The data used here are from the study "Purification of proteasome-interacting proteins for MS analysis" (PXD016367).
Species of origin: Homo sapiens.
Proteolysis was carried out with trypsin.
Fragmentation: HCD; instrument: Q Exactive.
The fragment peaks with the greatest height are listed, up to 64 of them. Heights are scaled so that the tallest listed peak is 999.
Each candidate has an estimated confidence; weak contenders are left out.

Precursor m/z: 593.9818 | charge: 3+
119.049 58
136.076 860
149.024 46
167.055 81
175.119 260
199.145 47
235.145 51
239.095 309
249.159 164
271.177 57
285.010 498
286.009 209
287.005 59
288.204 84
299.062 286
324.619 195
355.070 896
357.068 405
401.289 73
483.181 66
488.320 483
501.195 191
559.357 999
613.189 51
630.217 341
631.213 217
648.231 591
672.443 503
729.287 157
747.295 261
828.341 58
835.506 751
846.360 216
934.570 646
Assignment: (ac)-TNDQM(ox)VVVYLASLIR
Estimated confidence: 85%
Other possibilities: -
Mods: acetylation on the N-terminus and oxidation on M5
Formula: C78H130N20O25S
Taxon: Homo sapiens
Order not shown by the fragments: T1-Q4
Fragment assignments:
y5+ 559.36
Imm-Y 136.08
y7+ 835.51
y8+ 934.57
b5+ 648.23
y6+ 672.44
y4+ 488.32
b5-H2O+ 630.22
b6+ 747.30
y1+ 175.12
b7+ 846.36
b4+ 501.20
b6-H2O+ 729.29
y2+ 288.20
y3+ 401.29
b4-H2O+ 483.18
y2-NH3+ 271.18
VV internal 199.15